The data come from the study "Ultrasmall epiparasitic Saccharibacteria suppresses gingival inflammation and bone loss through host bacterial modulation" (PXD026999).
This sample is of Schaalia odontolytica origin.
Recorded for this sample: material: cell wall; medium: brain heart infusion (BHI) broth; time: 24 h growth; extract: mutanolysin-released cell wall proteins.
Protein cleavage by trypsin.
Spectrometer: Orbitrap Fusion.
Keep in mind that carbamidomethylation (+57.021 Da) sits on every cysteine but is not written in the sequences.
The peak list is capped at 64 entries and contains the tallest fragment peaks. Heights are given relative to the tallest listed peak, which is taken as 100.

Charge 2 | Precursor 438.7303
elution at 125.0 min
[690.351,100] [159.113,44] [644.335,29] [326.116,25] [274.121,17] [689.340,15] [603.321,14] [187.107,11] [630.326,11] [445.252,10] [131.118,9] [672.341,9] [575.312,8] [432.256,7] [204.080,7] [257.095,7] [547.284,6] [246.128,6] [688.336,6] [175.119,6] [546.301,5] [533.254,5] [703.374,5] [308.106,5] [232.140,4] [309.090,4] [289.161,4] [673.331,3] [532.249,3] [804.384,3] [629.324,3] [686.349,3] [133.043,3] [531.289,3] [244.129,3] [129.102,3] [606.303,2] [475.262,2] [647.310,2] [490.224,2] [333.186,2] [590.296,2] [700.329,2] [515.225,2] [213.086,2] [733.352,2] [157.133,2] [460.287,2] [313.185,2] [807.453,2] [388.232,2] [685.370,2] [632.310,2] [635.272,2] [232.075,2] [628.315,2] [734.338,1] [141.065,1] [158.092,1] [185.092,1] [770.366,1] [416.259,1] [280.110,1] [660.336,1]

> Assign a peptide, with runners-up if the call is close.
* SVSGTGVGGR: 99%

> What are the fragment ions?
158.09: y1-17 | 159.11: a2 | 175.12: y1 | 187.11: b2 | 232.14: y2 | 244.13: int. VSG | 289.16: y3 | 388.23: y4 | 445.25: y5 | 546.30: y6 | 603.32: y7 | 672.34: y8-18 | 673.33: y8-17 | 690.35: y8

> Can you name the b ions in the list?
b2.

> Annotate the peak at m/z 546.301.
Assignment for m/z 546.301: y6, i.e. the last 6 residues (TGVGGR), charge 1+.